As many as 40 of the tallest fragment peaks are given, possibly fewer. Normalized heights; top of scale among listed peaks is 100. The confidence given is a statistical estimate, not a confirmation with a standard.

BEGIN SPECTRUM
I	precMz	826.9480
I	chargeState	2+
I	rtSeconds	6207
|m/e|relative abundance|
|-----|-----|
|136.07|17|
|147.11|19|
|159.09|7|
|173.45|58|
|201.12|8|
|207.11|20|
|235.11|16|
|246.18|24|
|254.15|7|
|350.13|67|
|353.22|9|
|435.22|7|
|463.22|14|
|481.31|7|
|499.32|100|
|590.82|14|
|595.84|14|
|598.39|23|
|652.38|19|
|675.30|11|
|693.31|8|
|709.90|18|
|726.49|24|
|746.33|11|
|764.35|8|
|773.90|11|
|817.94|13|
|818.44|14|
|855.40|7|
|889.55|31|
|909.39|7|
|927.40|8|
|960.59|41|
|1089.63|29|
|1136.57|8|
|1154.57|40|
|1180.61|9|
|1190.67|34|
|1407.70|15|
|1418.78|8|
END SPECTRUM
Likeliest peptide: SFDLTEAYKVPGVVK
Confidence: confident, 99%
Mods: none; Bond coverage: 11 of 14; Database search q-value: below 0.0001; Measured neutral mass: 1651.881 Da; Order not shown by the fragments: S1-F2, P11-V13
Peak assignments: [(136.07, "Y immonium"), (147.11, "y1"), (207.11, "a2"), (235.11, "b2"), (246.18, "y2"), (254.15, "int. VPG"), (350.13, "b3"), (353.22, "int. VPGV"), (435.22, "a4"), (463.22, "b4"), (499.32, "y5"), (595.84, "y11^2"), (598.39, "y6"), (652.38, "y12^2"), (675.30, "b6-H2O"), (693.31, "b6"), (709.90, "y13^2"), (726.49, "y7"), (746.33, "b7-H2O"), (764.35, "b7"), (817.94, "parent-H2O^2"), (818.44, "parent-H2O^2 13C"), (889.55, "y8"), (909.39, "b8-H2O"), (927.40, "b8"), (960.59, "y9"), (1089.63, "y10"), (1136.57, "b10-H2O"), (1154.57, "b10"), (1190.67, "y11"), (1407.70, "b13"), (1418.78, "y13")]

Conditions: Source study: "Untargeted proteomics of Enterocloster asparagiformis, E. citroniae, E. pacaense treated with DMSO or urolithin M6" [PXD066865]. Protease: trypsin. The mass spectrometer was Orbitrap Fusion.